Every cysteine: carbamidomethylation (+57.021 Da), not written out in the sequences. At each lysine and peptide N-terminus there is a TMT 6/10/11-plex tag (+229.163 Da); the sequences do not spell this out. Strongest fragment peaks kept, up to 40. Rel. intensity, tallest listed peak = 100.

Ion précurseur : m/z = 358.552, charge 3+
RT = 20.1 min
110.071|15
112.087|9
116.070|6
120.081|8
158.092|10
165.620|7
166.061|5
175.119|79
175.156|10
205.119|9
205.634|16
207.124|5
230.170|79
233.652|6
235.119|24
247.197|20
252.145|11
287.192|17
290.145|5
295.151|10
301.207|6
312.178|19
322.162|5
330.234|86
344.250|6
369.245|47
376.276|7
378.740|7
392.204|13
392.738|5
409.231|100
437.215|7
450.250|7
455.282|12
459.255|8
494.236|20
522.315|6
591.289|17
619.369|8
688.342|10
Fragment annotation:
y1+ +R	175.119
y2+ +H	312.178
y3+ +P	409.231
y3++	205.119
y4+ +L	522.315
y5+ +P	619.369
b2+ +QP	455.282
y1-NH3+	158.092
y2-NH3+	295.151
y3-NH3+	392.204
a1+	330.234
int PH-CO	207.124
int PH	235.119
imm. H	110.071
imm. R-NH3	112.087
intact tag	230.170
ID: QPPLPHR (confident)
Mods: only the fixed ones | Molecular formula: C46[13C]4H81N14[15N]O11 | Backbone bonds with an ion: 5 of 6 | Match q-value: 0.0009 | Species: Felis catus | Observed mass: 1072.634 Da | Order not shown by the fragments: Q1-P2

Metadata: Species: Felis catus. Experimental condition: material: kidney medulla. The protease used was trypsin. Mass spectrometer: Orbitrap Fusion Lumos.